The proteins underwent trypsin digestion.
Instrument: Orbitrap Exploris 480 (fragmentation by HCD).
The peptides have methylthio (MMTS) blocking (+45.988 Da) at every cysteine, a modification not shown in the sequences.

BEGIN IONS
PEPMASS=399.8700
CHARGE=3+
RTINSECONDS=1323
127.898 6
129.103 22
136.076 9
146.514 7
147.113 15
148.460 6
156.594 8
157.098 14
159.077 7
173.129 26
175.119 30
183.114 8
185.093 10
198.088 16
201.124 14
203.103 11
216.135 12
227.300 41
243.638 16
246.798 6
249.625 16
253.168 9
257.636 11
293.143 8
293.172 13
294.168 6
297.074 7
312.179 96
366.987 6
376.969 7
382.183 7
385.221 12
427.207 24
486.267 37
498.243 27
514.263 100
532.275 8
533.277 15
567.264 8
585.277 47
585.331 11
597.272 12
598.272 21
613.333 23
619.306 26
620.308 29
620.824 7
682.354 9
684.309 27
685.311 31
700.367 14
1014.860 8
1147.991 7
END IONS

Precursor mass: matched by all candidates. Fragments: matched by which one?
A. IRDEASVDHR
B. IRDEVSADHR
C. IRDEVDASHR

B, namely IRDEVSADHR. Matching the b and y ions to the spectrum gives 7 for A, 13 for B and 9 for C.

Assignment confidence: 99%
Fragment ions: 156.594 [y2++], 159.077 [int(SA)], 175.119 [y1], 249.625 [y4++], 253.168 [b2-NH3], 257.636 [b4++], 293.143 [y5++], 294.168 [y2-H2O], 312.179 [y2], 385.221 [b3], 427.207 [y3], 486.267 [a4], 498.243 [y4], 514.263 [b4], 567.264 [y5-H2O], 585.277 [y5], 613.333 [b5], 682.354 [b6-H2O], 700.367 [b6]